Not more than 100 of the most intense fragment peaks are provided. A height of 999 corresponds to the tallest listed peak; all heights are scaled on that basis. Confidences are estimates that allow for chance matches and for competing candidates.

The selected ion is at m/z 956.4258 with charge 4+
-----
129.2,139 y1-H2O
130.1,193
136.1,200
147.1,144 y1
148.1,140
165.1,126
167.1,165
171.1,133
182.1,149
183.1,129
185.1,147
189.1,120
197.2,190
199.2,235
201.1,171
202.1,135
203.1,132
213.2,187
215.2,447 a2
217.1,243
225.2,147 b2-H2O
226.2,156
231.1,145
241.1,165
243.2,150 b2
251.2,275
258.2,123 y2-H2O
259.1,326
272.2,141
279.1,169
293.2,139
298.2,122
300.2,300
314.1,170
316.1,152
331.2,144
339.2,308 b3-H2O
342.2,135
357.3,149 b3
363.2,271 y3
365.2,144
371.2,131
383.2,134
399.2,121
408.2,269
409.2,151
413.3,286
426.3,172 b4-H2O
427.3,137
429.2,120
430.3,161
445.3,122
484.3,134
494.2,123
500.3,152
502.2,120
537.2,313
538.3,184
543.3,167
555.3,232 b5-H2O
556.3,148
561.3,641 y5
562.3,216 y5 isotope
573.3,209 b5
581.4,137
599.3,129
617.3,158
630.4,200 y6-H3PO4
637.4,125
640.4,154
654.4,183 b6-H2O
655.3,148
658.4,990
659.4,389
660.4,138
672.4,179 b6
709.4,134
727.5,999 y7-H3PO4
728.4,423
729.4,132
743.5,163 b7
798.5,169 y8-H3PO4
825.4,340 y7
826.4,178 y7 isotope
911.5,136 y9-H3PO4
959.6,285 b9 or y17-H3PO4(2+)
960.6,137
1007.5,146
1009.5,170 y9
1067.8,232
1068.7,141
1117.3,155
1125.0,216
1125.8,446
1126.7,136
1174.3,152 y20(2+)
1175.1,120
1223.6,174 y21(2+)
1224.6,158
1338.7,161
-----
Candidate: ELNSEVASETESTVDSEFSRPQFEDLAPS[Phospho]PTSEK
Certainty: almost certain
Mods: phosphorylation on S29 | Elemental formula: C158H245N40O68P | Residues whose order the peaks leave open: E1-L2, S4-E5, S8-T13, D15-D25, L26-A27, P28-S29, P30-T31, S32-E33

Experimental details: Sample source (organism): Mus musculus. Instrument: Orbitrap Fusion Lumos. Low-resolution MS/MS; allow 0.5 m/z on fragment masses.